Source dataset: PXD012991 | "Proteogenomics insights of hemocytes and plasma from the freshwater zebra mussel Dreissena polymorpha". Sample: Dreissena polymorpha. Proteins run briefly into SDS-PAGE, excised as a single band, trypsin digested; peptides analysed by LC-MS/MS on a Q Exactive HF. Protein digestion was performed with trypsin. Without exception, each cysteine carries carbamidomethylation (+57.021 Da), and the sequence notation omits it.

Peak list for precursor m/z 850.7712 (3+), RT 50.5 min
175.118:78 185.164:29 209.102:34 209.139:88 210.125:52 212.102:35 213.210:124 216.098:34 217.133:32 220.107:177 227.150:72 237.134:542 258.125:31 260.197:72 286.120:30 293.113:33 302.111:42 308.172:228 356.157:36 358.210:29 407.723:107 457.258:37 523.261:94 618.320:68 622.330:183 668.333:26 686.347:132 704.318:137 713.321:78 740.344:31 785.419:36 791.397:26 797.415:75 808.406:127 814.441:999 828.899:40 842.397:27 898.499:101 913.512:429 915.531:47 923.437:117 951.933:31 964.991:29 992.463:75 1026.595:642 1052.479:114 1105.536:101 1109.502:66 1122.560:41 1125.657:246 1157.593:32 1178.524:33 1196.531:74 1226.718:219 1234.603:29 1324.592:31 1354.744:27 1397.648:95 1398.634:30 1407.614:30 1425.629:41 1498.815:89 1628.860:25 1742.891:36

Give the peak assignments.
internal HA at 209.102, a2 at 209.139, internal SQ at 216.098, b2 at 237.134, internal WD at 302.111, b3 at 308.172, y7++ at 407.723, y8++ at 457.258, b6 at 523.261, y5 at 618.320, b7 at 622.330, internal PVREGE at 668.333, b14-H2O++ at 704.318, b14++ at 713.321, y7-NH3 at 797.415, b8 at 808.406, y7 at 814.441, y8 at 913.512, b9 at 923.437, y17++ at 964.991, y9 at 1026.595, b10 at 1052.479, b11 at 1109.502, y10 at 1125.657, y22++ at 1157.593, b12-H2O at 1178.524, b12 at 1196.531, y11 at 1226.718, b13 at 1324.592, a14 at 1397.648, b14-H2O at 1407.614, b14 at 1425.629, y14 at 1498.815, y16 at 1742.891

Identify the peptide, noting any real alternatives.
#1 VHATGGVWDEGSQTVIVPVREGEK: very high, 99%

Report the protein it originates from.
C1q domain-containing protein (DPMN_087545, A0A9D4KSK7), residues 170 to 193.